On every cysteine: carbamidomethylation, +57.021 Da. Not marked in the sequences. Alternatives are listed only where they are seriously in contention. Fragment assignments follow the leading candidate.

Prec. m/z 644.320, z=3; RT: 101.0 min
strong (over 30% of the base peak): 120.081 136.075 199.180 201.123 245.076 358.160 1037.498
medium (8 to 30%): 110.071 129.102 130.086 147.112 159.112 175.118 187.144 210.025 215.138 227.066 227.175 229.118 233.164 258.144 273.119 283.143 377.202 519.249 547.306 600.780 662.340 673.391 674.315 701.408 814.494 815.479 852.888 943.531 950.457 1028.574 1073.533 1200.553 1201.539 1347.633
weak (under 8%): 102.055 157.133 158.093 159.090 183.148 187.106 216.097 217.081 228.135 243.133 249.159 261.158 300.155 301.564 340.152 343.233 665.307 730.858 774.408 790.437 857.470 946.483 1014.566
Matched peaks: a2 = 199.18 | imm F = 120.08 | int(DI-CO) = 201.12 | int(IED) = 358.16 | int(ED) = 245.08 | y9 = 1037.50 | imm Y = 136.08 | y1-H2O = 129.10 | y10 = 1200.55 | y1 = 147.11 | b2 = 227.18 | y5 = 547.31 | int(DI) = 229.12 | y14²⁺ = 852.89 | int(LT) = 215.14 | y11²⁺ = 674.32 | int(LT-CO) = 187.14 | y6 = 662.34 | y11 = 1347.63 | int(IF-CO) = 233.16 | y3 = 377.20 | y10²⁺ = 600.78 | y1-NH3 = 130.09 | y9²⁺ = 519.25 | y8 = 950.46 | int(ED-H2O) = 227.07 | y2-H2O = 258.14 | y12²⁺ = 730.86 | imm E = 102.06 | int(IE) = 243.13 | int(IF) = 261.16 | int(IED-H2O) = 340.15 | int(ED-CO) = 217.08 | y7 = 790.44 | y11-H2O²⁺ = 665.31
Ranking:
#1 LIEDIFYSCKDGLTEK (99%)
PTMs: only the fixed ones
Chemical formula: C86H135N19O29S
Bonds covered: 11 of 15
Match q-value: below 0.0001
Residues whose order the peaks leave open: E3-D4, G12-L13, T14-E15

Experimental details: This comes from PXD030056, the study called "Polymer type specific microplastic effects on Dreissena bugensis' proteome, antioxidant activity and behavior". Source organism: Dreissena rostriformis bugensis. The protease used was trypsin. MS/MS acquired on Q Exactive HF-X.